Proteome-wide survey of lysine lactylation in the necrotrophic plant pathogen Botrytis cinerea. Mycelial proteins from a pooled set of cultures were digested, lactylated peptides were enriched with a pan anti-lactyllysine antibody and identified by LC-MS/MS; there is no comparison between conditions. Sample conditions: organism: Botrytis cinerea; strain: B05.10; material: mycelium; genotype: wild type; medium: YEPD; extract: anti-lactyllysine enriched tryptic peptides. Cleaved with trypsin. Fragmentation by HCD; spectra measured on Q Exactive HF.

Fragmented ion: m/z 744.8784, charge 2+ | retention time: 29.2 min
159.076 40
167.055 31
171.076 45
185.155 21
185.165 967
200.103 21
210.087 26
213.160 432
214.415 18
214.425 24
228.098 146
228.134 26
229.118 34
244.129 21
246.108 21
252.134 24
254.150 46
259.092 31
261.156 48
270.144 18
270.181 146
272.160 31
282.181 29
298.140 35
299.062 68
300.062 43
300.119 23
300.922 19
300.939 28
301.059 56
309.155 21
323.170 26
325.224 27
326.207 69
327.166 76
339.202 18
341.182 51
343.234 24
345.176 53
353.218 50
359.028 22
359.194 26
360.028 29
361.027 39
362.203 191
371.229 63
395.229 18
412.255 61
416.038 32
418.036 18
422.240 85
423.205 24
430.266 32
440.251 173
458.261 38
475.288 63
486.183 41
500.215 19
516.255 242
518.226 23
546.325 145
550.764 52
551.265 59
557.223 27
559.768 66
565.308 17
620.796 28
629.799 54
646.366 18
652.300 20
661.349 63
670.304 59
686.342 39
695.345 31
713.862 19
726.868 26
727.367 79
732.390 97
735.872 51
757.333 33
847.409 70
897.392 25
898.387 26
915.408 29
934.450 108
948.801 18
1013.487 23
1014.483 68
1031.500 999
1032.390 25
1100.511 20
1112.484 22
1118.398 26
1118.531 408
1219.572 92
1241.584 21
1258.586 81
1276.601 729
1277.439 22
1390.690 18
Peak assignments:
ion	m/z
y2	261.16
y3	362.20
y4	475.29
y5	546.33
y6	661.35
y7	732.39
y8	847.41
y9	934.45
y10	1031.50
y10++	516.26
y11	1118.53
y11++	559.77
y12	1219.57
y13	1276.60
y14++	695.35
b2	213.16
b3	270.18
b4	371.23
b5	458.26
y2-NH3	244.13
y3-NH3	345.18
y10-H2O	1013.49
y11-H2O++	550.76
y13-H2O	1258.59
y13-H2O++	629.80
y14-H2O++	686.34
b4-H2O	353.22
b5-H2O	440.25
a2	185.17
a4	343.23
a5	430.27
p-H2O++	735.87
int. GT	159.08
int. GTS-H2O	228.10
int. GTS	246.11
int. IGT-H2O	254.15
int. IGT	272.16
int. PSD	300.12
int. IGTS	359.19
int. PSDAD	486.18
int. PSDADA	557.22
y11-H2O++ 13C	551.27
Suggested sequence: VIGTSPSDADAITNK
How sure: 99%
Modifications: none
Elemental formula: C62H105N17O25
Mass error: -3.0 ppm
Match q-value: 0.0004
Precursor neutral mass: 1487.742 Da
Order not fixed by the main ion series: N14-K15